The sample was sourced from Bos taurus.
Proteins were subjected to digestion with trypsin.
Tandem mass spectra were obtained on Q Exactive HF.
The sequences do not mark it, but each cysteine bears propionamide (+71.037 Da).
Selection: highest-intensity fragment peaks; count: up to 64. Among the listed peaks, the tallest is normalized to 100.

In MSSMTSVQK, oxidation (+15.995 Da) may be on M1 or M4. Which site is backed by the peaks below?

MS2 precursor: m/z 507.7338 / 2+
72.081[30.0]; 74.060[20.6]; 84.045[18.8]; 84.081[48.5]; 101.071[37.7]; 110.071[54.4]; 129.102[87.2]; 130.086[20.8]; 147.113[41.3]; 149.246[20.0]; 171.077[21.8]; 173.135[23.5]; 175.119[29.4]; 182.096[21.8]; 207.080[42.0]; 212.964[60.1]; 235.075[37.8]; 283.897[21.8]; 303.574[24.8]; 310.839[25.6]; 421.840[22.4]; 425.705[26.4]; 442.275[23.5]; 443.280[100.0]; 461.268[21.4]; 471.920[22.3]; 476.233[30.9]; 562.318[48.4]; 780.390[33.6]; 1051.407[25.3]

Checked against b2 at 235.075 and y7 at 780.390: M1 fits, no fit for M4. Position of the modification: M1. Written out: M[Oxidation]SSMTSVQK.

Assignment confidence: confident
Annotation:
| m/z | ion |
|---|---|
| 147.113 | y1 |
| 461.268 | y4 |
| 562.318 | y5 |
| 780.390 | y7 |
| 235.075 | b2 |
| 129.102 | y1-H2O |
| 130.086 | y1-NH3 |
| 425.705 | y8-NH3(2+) |
| 171.077 | b2-CH4SO |
| 207.080 | a2 |
| 72.081 | immonium V |
| 74.060 | immonium T |
| 84.045 | immonium Q-NH3 |
| 84.081 | immonium K-NH3 |
| 101.071 | immonium Q |